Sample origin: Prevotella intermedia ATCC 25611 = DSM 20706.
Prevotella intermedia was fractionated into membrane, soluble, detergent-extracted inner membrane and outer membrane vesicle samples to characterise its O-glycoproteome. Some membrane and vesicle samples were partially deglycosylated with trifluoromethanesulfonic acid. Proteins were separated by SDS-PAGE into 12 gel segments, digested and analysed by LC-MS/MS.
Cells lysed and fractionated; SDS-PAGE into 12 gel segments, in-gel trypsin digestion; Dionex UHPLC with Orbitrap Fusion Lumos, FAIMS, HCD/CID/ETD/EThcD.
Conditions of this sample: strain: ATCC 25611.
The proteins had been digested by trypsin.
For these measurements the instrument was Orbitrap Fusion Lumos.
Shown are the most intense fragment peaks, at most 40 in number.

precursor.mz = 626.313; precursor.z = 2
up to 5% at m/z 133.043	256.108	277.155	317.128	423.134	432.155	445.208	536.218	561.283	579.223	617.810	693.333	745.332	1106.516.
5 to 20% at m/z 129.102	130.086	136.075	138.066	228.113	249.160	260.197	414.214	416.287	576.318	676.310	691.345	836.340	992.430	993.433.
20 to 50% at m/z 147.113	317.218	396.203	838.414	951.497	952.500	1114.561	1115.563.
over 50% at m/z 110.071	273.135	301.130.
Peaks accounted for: y1 at 147.113; y2 at 260.197; y3 at 317.218; y4 at 416.287; y5 at 576.318; y6 at 691.345; y7 at 838.414; y8 at 951.497; y9 at 1114.561; b2 at 301.130; b3 at 414.214; b4 at 561.283; b5 at 676.310; b6 at 836.340; b8 at 992.430; y1-H2O at 129.102; y1-NH3 at 130.086; b3-H2O at 396.203; a2 at 273.135; internal YI-CO at 249.160; internal YI at 277.155; internal C(+57.02)VG at 317.128; internal FDC(+57.02) at 423.134; internal DC(+57.02)VG at 432.155; internal IFDC(+57.02) at 536.218; immonium H at 110.071; immonium C(cam) at 133.043; immonium Y at 136.075; y8 isotope at 952.500; b8 isotope at 993.433
Sequence: HYIFDC(+57.02)VGLK (prob. 99%)
Modifications: carbamidomethylation on C6; Theoretical neutral mass: 1250.6118 Da; Intensity explained: 90%; Residues whose order the peaks leave open: none